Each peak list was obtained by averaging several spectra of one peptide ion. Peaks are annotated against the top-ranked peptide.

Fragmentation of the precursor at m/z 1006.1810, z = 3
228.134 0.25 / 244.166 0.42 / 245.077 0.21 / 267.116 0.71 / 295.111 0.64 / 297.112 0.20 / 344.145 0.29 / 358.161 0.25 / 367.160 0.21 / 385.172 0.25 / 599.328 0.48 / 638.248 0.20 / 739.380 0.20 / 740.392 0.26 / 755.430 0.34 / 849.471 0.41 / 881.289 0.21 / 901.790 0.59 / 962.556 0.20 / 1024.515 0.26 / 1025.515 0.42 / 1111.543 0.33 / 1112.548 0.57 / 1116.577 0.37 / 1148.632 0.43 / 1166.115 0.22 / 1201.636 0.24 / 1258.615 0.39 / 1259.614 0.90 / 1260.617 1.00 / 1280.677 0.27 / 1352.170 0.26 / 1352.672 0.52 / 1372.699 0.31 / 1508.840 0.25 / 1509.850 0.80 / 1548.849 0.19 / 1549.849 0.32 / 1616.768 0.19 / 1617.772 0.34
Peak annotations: y5 at 599.328; y7 +HL at 849.471; y8 +L at 962.556; y9 +W at 1148.632; y23 2+ at 1352.170; y23 3+ at 901.790; y23 2+ isotope at 1352.672
Peptide matches:
1. LSIPGGC[Carbamidomethyl]C[Carbamidomethyl]SFDLPTLHIWLHLPQAQR (0.60)

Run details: Taxon: Escherichia coli. Frag. method: HCD.